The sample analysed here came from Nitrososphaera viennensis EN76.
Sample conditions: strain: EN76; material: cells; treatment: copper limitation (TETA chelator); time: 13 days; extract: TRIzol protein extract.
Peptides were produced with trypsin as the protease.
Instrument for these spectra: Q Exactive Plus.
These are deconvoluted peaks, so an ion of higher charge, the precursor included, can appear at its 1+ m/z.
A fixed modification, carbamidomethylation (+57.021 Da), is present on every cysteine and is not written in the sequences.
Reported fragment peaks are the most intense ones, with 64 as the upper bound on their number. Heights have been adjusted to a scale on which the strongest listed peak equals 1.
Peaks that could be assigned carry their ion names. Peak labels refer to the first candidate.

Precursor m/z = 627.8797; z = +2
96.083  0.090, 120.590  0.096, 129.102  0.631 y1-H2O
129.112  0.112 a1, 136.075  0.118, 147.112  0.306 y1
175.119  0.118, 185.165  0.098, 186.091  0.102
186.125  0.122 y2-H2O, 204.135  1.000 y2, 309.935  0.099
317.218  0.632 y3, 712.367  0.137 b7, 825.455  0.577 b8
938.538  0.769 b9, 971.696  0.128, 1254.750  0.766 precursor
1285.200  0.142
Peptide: RLQDAGAIIIGK (probable, 90%)
Modified residues: none
Elemental formula: C55H99N17O16
Calculated mass: 1253.7456 Da
Mass error: -0.6 ppm
Intensity explained: 84%
Protein: Glutamyl-tRNA(Gln) amidotransferase subunit A (gatA, A0A060HQ21)
Location: 109-120
Observed mass: 1253.745 Da
Stretches of unproven order: R1-A7